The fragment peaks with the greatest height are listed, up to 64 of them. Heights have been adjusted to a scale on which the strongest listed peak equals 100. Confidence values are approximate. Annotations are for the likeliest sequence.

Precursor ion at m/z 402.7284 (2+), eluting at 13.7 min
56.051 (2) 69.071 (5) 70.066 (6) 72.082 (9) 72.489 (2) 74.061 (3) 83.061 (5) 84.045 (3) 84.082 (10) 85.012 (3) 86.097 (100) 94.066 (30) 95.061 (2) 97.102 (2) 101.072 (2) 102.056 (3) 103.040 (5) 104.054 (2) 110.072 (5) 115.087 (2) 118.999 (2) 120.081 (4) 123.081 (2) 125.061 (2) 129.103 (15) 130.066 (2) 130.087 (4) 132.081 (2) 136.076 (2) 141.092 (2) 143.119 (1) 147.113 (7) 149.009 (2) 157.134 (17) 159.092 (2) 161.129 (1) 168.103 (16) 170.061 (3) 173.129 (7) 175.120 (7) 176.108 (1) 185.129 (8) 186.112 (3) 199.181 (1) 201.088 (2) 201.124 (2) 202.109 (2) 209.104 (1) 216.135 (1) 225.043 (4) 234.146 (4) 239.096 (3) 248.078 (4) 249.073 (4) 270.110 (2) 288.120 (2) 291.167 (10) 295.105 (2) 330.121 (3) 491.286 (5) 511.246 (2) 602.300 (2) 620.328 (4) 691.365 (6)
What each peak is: y1 +K at 147.11, y2 +S at 234.15, y3 +G at 291.17, y5 +SL at 491.29, y6 +E at 620.33, y7 +A at 691.37, b2 +IA at 185.13, y1-H2O at 129.10, y1-NH3 at 130.09, y2-H2O at 216.14, a2 at 157.13, int(SL-CO) at 173.13, int(AE) at 201.09, int(SL) at 201.12, int(AES-H2O) at 270.11, int(AES) at 288.12, imm(E-H2O) at 84.05, imm(K-NH3) at 84.08, imm(L/I) at 86.10, imm(E) at 102.06
Best match: IAESLGSK
Conf.: confident, 99%
Chemical formula: C34H61N9O13 | Precursor error: +4.2 ppm | Matched intensity: 56% | Bonds covered: 6 of 7 | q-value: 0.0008 | From protein: PEGA domain-containing protein (KsCSTR_00820, Q1PV60) | Residues: 197-204 | Taxon: Kuenenia stuttgartiensis | Neutral mass: 803.442 Da | Order taken from the database: S4-L5

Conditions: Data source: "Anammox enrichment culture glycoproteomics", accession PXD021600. The study covers Candidatus Kuenenia stuttgartensis and Candidatus Brocadia sapporoensis. Sample details: material: enrichment culture biomass. Cleavage enzyme: trypsin. The instrument was Q Exactive, and the fragmentation method was HCD.